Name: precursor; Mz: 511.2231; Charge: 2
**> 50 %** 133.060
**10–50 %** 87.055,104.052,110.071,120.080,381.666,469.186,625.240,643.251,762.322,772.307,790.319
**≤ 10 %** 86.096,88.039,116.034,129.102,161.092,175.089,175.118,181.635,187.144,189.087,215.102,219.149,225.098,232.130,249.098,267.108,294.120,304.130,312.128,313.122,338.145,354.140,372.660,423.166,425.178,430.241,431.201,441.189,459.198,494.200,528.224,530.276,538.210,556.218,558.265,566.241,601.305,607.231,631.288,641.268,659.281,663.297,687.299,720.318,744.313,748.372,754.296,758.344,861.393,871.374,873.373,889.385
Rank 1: MAEHSSFVN, 99%
Calculated mass: 1020.4335 Da; Explained intensity: 78%; Bond coverage: 5 of 8; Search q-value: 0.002
Peaks accounted for: 133.060 y1, 772.307 b7-H2O, 790.319 b7, 625.240 b6-H2O, 87.055 N immonium, 643.251 b6, 762.322 a7, 120.080 F immonium, 469.186 b4, 110.071 H immonium, 104.052 M immonium, 556.218 b5, 441.189 a4, 232.130 y2, 889.385 b8, 225.098 internal-HS, 861.393 a8, 267.108 internal-EH, 116.034 y1-NH3, 871.374 b8-H2O, 175.089 a2, 215.102 y2-NH3, 338.145 internal-AEH, 538.210 b5-H2O, 249.098 internal-EH-H2O, 459.198 internal-HSSF, 528.224 a5, 354.140 internal-EHS, 425.178 internal-AEHS, 294.120 internal-HSS-H2O, 313.122 b6-H2O 2+, 312.128 internal-HSS, 304.130 a3, 873.373 y8-NH3

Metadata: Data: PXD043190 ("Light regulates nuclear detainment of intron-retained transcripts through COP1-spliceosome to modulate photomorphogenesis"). In terms of species, the sample is from Arabidopsis thaliana. Conditions of this sample: genotype: DCS3 overexpression (HA tag); treatment: immunoprecipitation bait DCS3 (HA tag). Proteolysis: trypsin. MS/MS on Orbitrap Fusion, fragmentation by HCD.